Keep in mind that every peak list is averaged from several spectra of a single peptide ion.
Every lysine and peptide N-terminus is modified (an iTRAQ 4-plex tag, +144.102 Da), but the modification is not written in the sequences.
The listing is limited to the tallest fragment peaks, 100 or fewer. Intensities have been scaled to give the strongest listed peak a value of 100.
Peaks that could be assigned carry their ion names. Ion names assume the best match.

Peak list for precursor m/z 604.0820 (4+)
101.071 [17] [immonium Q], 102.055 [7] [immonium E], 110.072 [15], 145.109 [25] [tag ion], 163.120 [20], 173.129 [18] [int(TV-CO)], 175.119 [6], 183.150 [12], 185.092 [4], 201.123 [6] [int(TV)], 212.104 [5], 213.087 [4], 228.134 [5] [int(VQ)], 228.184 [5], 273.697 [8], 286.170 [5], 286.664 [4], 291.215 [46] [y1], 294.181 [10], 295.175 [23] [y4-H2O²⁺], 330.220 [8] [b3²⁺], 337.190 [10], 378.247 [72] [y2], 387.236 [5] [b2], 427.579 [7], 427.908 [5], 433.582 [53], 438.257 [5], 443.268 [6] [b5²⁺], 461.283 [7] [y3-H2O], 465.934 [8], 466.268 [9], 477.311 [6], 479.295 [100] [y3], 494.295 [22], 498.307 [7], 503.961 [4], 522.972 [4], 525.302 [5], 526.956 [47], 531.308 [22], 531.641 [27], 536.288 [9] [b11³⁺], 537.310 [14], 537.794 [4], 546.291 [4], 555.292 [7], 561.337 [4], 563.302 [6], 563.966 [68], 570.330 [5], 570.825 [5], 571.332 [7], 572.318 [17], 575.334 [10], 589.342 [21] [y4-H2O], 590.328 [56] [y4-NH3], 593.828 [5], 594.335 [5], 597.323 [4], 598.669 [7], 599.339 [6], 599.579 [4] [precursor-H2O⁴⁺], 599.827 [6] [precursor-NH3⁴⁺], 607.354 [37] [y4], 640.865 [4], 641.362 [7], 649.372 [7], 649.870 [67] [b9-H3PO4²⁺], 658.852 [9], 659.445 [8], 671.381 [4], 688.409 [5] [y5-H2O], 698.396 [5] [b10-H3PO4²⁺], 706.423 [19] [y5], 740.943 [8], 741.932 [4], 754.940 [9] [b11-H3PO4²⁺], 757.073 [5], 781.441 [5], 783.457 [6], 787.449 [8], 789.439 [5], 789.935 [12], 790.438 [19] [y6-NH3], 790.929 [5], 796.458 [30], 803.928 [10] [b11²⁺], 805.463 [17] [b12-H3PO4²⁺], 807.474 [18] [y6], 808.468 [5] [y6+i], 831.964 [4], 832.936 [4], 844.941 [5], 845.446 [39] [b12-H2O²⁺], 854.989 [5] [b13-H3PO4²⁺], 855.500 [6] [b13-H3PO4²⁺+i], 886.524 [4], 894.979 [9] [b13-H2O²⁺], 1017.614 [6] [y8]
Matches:
- LEKPETRSS(+79.97)PITVQTSK | 80%
- LEKPETRS(+79.97)SPITVQTSK | 15%
Protein: Integrator complex subunit 12 (Ints12, Q9D168)
Protein positions: 119-135
Taxon: Mus musculus

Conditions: Source organism: Mus musculus. The peptide ions were fragmented by HCD.